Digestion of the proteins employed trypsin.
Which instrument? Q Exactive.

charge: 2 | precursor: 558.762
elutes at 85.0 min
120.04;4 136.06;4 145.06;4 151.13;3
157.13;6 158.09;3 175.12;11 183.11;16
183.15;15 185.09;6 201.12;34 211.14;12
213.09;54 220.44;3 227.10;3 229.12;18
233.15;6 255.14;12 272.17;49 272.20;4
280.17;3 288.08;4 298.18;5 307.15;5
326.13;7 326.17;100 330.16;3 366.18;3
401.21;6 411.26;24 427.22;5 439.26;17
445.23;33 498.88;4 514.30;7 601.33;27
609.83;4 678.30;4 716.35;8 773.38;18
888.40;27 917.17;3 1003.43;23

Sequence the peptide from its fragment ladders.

At charge 2+, a precursor m/z of 558.762 gives a neutral mass of 1115.509 Da.

From the C-terminus, the y series, with water plus one proton (19.018) as its origin:
y1 175.12: +156.10 = R
y2 272.17: +97.05 = P
y3 401.21: +129.04 = E
y4 514.30: +113.09 = L/I
y5 601.33: +87.03 = S
y6 716.35: +115.02 = D
y7 773.38: +57.03 = G
y8 888.40: +115.02 = D
y9 1003.43: +115.03 = D
Interval from the last y ion to the full peptide (MH+): 113.09 = L/I

The matching peptide is LDDGDSIEPR; 1115.509 Da is its calculated mass. The mass differences alone cannot distinguish L from I.

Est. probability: 99%
Peaks accounted for:
- y1, 175.12
- y2, 272.17
- y3, 401.21
- y4, 514.30
- y5, 601.33
- y6, 716.35
- y7, 773.38
- y8, 888.40
- y9, 1003.43
- b2, 229.12
- y1-NH3, 158.09
- y2-NH3, 255.14
- b3-H2O, 326.13
- a2, 201.12
- int DDG, 288.08
- int SIE, 330.16
- int SIEP, 427.22